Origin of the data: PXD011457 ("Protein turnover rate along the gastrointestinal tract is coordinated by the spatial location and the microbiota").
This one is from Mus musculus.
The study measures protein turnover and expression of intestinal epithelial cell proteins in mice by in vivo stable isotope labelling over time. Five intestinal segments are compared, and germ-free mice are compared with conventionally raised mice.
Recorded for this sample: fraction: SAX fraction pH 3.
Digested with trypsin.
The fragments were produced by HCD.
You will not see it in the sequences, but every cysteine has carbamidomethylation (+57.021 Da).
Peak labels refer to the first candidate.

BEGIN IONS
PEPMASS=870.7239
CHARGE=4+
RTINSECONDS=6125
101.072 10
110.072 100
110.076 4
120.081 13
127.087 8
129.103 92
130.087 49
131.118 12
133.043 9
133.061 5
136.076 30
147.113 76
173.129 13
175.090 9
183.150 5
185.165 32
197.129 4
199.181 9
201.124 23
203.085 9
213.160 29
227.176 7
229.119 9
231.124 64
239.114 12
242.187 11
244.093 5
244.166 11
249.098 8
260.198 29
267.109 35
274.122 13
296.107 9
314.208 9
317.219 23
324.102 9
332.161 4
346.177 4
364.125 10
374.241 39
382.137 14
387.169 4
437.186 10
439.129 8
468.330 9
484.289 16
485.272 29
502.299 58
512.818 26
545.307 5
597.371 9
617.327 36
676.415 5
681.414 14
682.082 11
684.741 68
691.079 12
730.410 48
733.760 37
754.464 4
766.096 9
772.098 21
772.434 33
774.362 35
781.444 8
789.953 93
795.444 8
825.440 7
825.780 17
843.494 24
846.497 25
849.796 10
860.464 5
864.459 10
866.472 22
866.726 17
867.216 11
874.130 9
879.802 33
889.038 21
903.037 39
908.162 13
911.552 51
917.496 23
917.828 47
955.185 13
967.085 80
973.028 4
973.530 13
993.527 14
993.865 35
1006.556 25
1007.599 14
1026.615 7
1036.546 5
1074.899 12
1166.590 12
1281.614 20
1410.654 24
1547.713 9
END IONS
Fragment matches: y1 at 147.113, y2 at 260.198, y3 at 317.219, y4 at 374.241, y5 at 502.299, y6 at 617.327, y7 at 730.410, y8 at 843.494, y9 at 1006.556, y10 at 1166.590, y11 at 1281.614, y12 at 1410.654, y13 at 1547.713, y13++ at 774.362, b2 at 213.160, b4 at 468.330, b5 at 597.371, b9++ at 512.818, b14++ at 789.953, b15++ at 846.497, b16++ at 903.037, b17++ at 967.085, b19+++ at 733.760, b20+++ at 772.098, b21+++ at 825.440, b22+++ at 879.802, b23+++ at 917.496, b24+++ at 955.185, b25+++ at 993.527, y1-H2O at 129.103, y1-NH3 at 130.087, y2-H2O at 242.187, y5-NH3 at 485.272, b9-NH3 at 1007.599, b14-NH3++ at 781.444, b18-H2O++ at 1026.615, a2 at 185.165, prec-NH3++++ at 866.472, LL-CO internal at 199.181, EV-CO internal at 201.124, LL internal at 227.176, EV internal at 229.119, HE-CO internal at 239.114, QD internal at 244.093, HE-H2O internal at 249.098, HE internal at 267.109, CY-CO internal at 296.107, CY internal at 324.102, HED-H2O internal at 364.125, HED internal at 382.137, CYI internal at 437.186, DCY internal at 439.129, VVRE internal at 484.289, imm. Q at 101.072, imm. H at 110.072, imm. C(cam) at 133.043, imm. Y at 136.076, b20+++ isotope at 772.434, b21+++ isotope at 825.780, prec-NH3++++ isotope at 866.726, b23+++ isotope at 917.828, b25+++ isotope at 993.865
Interpretation: LVVREVATRPLTQDLLKHEDCYILDQGGLK, confident, 99%
Elemental formula: C153H255N43O47S
Calculated monoisotopic mass: 3478.8606 Da
Mass error: +1.7 ppm
Observed mass: 3478.866 Da
Stretches of unproven order: L1-V2, V3-R4, V6-R9, P10-D14